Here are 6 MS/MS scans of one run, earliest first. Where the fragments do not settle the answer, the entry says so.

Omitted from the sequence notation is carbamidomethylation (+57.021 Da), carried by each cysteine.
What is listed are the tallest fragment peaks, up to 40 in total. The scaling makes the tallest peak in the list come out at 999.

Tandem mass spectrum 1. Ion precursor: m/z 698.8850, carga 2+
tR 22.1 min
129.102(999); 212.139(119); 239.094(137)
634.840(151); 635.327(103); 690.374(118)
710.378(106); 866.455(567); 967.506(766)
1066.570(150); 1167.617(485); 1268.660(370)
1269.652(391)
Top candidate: KTTVTGVEMFRK (confident)
Share of listed intensity explained: 95%
Peak assignments: y1-H2O = 129.102, y8 = 967.506, y7 = 866.455, y10 = 1167.617, y11 13C = 1269.652, y11 = 1268.660, y11 2+ = 634.840, y9 = 1066.570, b2-H2O = 212.139, precursor-NH3 2+ = 690.374, y5 = 710.378

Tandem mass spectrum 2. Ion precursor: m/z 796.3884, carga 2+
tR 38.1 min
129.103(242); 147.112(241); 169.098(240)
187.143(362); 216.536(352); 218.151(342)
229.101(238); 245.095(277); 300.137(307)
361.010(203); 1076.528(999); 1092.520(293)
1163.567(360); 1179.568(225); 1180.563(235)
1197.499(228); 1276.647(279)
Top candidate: M[+15.9949]PALSPTMEEGTLAK (likely); or MPALSPTM[+15.9949]EEGTLAK (unlikely)
The site of the modification is ambiguous.
Peak assignments for the first candidate: y10 = 1076.528, y11 = 1163.567, y2 = 218.151, y12 = 1276.647, b2 = 245.095, y1-H2O = 129.103, y1 = 147.112, int PA = 169.098

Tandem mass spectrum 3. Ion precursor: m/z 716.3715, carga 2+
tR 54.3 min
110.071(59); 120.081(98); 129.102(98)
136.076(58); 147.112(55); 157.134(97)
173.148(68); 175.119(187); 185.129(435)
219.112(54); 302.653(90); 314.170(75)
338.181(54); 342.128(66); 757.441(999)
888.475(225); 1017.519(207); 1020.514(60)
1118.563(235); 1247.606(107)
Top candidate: IAETEMPGLMALR (confident)
Share of listed intensity explained: 77%
Peak assignments: y7 = 757.441, b2 = 185.129, y10 = 1118.563, y8 = 888.475, y9 = 1017.519, y1 = 175.119, y11 = 1247.606, a2 = 157.134, b3 = 314.170

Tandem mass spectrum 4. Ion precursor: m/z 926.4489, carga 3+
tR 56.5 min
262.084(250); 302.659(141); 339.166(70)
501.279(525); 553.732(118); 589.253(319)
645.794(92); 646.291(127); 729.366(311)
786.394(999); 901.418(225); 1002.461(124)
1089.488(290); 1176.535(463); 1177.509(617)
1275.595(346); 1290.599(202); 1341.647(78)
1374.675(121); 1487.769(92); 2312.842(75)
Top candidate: NM[+15.9949]ITGAAQMDGAILVVSSTDGPMPQTR (likely); or NMITGAAQM[+15.9949]DGAILVVSSTDGPMPQTR (unlikely)
The site of the modification is ambiguous.
Peak assignments for the first candidate: y7 = 786.394, b12 = 1177.509, y4 = 501.279, y11 = 1176.535, y12 = 1275.595, y6 = 729.366, y10 = 1089.488, b2 = 262.084, y8 = 901.418, b13 = 1290.599, y9 = 1002.461, y13 = 1374.675, y14 = 1487.769

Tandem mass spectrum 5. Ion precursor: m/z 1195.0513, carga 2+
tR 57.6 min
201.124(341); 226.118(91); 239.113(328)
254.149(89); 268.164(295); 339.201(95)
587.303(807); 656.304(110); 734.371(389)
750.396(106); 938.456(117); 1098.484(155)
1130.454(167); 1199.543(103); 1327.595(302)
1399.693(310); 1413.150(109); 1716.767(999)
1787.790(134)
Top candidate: ATIANMAPEYGATCGFFPIDDK (probable)
Share of listed intensity explained: 69%
Peak assignments: y15 = 1716.767, y5 = 587.303, y6 = 734.371, y12 = 1327.595, b3-H2O = 268.164, y9 = 1098.484, y16 = 1787.790, y8 = 938.456, b7-NH3 = 656.304, y10 = 1199.543, b4-H2O = 339.201

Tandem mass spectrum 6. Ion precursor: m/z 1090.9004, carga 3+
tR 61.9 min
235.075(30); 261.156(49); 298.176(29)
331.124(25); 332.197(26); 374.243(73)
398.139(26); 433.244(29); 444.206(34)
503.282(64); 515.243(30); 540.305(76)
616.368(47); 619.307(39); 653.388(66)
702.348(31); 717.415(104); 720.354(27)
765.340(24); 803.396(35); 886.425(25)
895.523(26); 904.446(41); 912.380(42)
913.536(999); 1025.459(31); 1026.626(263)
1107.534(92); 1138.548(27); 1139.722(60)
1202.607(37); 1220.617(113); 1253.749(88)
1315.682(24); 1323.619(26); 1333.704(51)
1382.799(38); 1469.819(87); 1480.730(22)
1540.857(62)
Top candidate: IAFTGETTTGQLIM[+15.9949]SYASENLIPVTLELGGK (confident)
Share of listed intensity explained: 91%
Peak assignments: y9 = 913.536, y10 = 1026.626, b12 = 1220.617, y7 = 717.415, b11 = 1107.534, y12 = 1253.749, y14 = 1469.819, int PVTLE = 540.305, y4 = 374.243, int PVTLEL = 653.388, y5 = 503.282, y15 = 1540.857, b13 = 1333.704, y3 = 261.156, y6 = 616.368, b9-H2O = 904.446, b6 = 619.307, y13 = 1382.799, b12-H2O = 1202.607, b8-H2O = 803.396, int SENL = 444.206, b7-H2O = 702.348, int M[+15.9949]S = 235.075, int PVT = 298.176, b4 = 433.244, b7 = 720.354, int M[+15.9949]SY = 398.139, y9-H2O = 895.523, b3 = 332.197, int SEN = 331.124, b13-H2O = 1315.682, b14 = 1480.730

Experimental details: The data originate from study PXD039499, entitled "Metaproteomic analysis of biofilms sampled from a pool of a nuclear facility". The peptides result from digestion with trypsin. Tandem mass spectra were obtained on Q Exactive HF.